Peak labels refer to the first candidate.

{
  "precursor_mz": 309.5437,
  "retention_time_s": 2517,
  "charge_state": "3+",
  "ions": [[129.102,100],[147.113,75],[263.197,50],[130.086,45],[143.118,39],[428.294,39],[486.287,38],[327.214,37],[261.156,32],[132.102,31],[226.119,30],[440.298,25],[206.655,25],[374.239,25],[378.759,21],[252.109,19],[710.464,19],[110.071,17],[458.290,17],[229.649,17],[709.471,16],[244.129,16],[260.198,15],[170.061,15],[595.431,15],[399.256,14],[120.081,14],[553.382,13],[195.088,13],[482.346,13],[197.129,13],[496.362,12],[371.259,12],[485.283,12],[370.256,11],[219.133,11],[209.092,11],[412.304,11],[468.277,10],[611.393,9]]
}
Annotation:
y1: 147.11
y2: 261.16
y3: 374.24
y6^2+: 378.76
y7^2+: 428.29
b3: 327.21
b4: 440.30
b5: 553.38
y1-18: 129.10
y1-17: 130.09
y2-17: 244.13
a2: 143.12
a4: 412.30
internal VRIL: 482.35
internal RILL: 496.36
Rank 1: AVRILLNK
Conf.: 0.99
Mods: none | Monoisotopic mass: 925.6073 Da | Error: +2.1 ppm | Explained intensity: 53% | Bonds covered: 7 of 7 | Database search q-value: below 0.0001 | Precursor neutral mass: 925.609 Da | Order not shown by the fragments: none

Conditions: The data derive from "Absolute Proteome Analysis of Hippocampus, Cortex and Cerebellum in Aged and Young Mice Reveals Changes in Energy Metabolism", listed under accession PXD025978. Sampled organism(s): Mus musculus. The sample: strain: C57BL/10J; extract: SDS lysate, MED FASP LysC and trypsin digest. Protease: trypsin. Acquisition details: instrument Q Exactive HF, fragmentation HCD.